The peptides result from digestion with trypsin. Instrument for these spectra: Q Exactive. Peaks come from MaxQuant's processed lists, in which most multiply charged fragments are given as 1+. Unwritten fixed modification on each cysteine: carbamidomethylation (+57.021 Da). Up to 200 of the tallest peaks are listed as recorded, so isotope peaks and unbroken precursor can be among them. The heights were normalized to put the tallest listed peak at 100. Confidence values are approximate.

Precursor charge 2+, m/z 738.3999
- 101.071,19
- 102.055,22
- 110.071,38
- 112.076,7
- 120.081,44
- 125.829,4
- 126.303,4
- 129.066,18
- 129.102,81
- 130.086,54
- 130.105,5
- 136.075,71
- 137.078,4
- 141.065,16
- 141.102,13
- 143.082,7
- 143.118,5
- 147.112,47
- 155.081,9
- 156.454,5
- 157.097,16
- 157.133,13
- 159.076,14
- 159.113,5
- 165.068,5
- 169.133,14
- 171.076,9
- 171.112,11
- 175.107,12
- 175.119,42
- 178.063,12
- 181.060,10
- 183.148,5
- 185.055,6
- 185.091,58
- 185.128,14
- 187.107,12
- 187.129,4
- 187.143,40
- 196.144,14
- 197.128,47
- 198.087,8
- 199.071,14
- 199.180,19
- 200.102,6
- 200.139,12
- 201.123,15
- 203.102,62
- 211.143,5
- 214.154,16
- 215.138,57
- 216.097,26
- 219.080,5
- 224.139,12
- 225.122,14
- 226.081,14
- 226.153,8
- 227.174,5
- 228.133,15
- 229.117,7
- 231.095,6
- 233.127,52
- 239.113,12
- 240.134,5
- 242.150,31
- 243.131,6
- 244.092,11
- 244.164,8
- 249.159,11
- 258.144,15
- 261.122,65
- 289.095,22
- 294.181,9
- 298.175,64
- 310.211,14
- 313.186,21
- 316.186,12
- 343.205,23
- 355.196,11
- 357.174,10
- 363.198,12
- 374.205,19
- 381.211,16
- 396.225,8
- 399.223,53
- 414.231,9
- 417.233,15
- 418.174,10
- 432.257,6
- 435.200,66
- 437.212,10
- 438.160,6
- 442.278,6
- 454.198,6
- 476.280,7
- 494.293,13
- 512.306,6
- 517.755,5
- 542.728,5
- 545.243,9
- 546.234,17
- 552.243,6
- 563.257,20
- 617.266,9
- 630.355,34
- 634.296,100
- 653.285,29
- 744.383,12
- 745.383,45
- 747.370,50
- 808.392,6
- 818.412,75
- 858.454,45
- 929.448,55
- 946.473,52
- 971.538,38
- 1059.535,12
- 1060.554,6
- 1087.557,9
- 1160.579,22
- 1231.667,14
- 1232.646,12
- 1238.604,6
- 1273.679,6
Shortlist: {"TTLTLQAIAQCQK": "almost certain"}
PTMs: only the fixed ones | Molecular formula: C62H110N18O21S | Calculated monoisotopic mass: 1474.7814 Da | Precursor error: +2.6 ppm | Share of listed intensity explained: 40% | Bond coverage: 10 of 12 | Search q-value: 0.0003 | Order not fixed by the main ion series: C11-Q12
Marked peaks:
  147.11 y1+
  435.20 y3+
  563.26 y4+
  634.30 y5+
  747.37 y6+
  818.41 y7+
  946.47 y8+
  1273.68 y11+
  203.10 b2+
  316.19 b3+
  417.23 b4+
  129.10 y1-H2O+
  130.09 y1-NH3+
  258.14 y2-NH3+
  418.17 y3-NH3+
  545.24 y4-H2O+
  546.23 y4-NH3+
  617.27 y5-NH3+
  929.45 y8-NH3+
  185.09 b2-H2O+
  298.18 b3-H2O+
  399.22 b4-H2O+
  512.31 b5-H2O+
  175.11 a2+
  313.19 int. LQA
  414.23 int. TLQA
  101.07 immonium Q
  130.11 y1-H2O+ M+1